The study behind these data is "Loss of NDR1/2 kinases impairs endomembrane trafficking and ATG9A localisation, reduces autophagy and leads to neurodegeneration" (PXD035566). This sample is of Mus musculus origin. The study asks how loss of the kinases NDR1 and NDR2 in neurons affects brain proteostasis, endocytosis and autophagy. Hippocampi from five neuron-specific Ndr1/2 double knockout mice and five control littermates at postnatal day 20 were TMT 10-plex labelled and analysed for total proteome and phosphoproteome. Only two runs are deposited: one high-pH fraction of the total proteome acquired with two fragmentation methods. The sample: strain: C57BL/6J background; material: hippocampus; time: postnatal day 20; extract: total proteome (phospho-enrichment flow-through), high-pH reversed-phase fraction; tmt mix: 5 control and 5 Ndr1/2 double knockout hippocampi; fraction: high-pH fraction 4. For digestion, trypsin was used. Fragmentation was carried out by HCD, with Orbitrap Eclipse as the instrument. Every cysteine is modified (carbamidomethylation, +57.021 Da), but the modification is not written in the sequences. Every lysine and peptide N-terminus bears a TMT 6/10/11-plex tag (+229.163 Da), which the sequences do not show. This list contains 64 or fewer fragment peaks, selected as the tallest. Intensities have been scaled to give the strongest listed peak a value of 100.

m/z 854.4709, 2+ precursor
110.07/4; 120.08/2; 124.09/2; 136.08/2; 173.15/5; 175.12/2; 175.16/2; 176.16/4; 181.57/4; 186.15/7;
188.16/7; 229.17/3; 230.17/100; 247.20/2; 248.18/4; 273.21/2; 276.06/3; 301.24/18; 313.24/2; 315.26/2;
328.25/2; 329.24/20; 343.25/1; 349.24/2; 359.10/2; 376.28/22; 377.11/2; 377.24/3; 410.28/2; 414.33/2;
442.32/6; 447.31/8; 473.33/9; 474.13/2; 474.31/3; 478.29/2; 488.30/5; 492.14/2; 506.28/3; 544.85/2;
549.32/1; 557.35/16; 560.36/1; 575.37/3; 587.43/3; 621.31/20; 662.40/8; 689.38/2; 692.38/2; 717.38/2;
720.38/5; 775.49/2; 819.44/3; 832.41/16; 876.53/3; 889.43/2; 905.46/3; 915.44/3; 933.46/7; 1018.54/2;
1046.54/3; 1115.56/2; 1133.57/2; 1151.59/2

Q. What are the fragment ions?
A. 376.28 y1 +K, 447.31 y2 +A, 575.37 y3 +Q, 662.40 y4 +S, 775.49 y5 +I, 876.53 y6 +T, 1151.59 y8 +CD, 329.24 b1 +V, 442.32 b2 +L, 557.35 b3 +D, 717.38 b4 +C, 832.41 b5 +D, 933.46 b6 +T, 1046.54 b7 +I, 1133.57 b8 +S, 915.44 b6-H2O, 1115.56 b8-H2O, 301.24 a1, 414.33 a2, 689.38 a4, 905.46 a6, 1018.54 a7, 359.10 internal CDT-H2O, 377.11 internal CDT, 492.14 internal DCDT, 230.17 intact tag

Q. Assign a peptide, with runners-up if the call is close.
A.
- VLDCDTISQAK (confidence 0.99)

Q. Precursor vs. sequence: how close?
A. m/z (calc) = 854.4712; error = -0.4 ppm.

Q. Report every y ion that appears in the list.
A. y1, y2, y3, y4, y5, y6 and y8.

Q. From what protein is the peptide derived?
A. Plexin-B1 (Plxnb1, Q8CJH3), residues 1755 to 1765.

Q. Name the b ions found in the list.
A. b1, b2, b3, b4, b5, b6, b7 and b8.